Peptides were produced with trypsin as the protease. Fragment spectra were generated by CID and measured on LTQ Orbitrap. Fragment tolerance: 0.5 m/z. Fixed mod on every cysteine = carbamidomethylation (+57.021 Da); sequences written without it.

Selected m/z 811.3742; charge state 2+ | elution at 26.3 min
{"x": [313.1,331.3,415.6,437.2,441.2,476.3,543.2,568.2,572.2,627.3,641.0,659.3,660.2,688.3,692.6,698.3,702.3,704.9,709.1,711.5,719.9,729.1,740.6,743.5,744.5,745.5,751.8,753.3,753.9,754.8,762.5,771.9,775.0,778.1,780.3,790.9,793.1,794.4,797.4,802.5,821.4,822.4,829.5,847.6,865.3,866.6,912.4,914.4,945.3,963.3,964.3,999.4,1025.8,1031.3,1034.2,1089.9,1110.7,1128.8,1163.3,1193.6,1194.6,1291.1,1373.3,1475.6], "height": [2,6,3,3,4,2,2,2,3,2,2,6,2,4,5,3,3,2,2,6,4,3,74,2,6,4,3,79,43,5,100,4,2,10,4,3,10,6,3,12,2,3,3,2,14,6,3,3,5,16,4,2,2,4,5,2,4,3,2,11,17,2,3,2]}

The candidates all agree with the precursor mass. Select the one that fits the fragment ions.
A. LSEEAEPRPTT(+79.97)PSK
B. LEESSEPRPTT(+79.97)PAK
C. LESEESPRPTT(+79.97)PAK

Best fit: A
Matched b and y ions stand at 11 for A, 5 for B and 6 for C.

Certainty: 0.95
Fragment matches: 762.5: precursor-H3PO4++, 1194.6: y11-H3PO4, 963.3: y8, 865.3: y8-H3PO4, 802.5: precursor-H2O++, 1193.6: b11-H3PO4, 659.3: b6, 866.6: y7, 331.3: y3, 711.5: y12++, 441.2: b4-H2O, 1110.7: b10, 964.3: y8 iso1, 912.4: b8, 660.2: b6 iso1, 1475.6: b13